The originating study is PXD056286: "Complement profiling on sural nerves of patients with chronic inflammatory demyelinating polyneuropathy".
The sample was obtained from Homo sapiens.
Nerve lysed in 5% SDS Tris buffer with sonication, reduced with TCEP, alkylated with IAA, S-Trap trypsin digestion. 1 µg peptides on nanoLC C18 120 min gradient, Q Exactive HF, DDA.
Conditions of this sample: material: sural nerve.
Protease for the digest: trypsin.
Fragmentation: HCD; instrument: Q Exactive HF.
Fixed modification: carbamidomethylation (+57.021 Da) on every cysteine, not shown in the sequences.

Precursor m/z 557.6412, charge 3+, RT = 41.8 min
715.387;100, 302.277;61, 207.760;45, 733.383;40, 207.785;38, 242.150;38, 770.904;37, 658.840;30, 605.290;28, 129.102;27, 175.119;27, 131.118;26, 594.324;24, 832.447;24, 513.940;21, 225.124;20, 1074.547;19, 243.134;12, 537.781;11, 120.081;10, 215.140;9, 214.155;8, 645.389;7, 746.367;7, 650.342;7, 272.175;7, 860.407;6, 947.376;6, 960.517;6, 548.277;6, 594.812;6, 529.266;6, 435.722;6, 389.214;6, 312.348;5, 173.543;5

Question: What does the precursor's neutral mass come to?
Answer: 1669.902 Da [(m/z − 1.00728) × 3].

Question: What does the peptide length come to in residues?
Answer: Number of residues: 14.

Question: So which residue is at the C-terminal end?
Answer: Residue: arginine (R).

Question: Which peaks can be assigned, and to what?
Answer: 175.119 (y1), 214.155 (a2), 215.140 (int LE-CO), 225.124 (b2-NH3), 242.150 (b2), 243.134 (int LE), 389.214 (y3), 529.266 (y9-NH3++), 537.781 (y9++), 594.324 (y10++), 605.290 (y5), 658.840 (y11++), 715.387 (y12++), 733.383 (y6), 770.904 (y13-NH3++), 832.447 (y7), 960.517 (y8), 1074.547 (y9)

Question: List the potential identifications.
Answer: IQLELNQVKSEVDR
Assignment confidence: secure, 99%

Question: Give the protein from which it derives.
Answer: Myosin-2 (MYH2, Q9UKX2), residues 1567 to 1580 (not unique: other genes encoding it, 2).

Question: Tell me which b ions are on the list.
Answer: b2.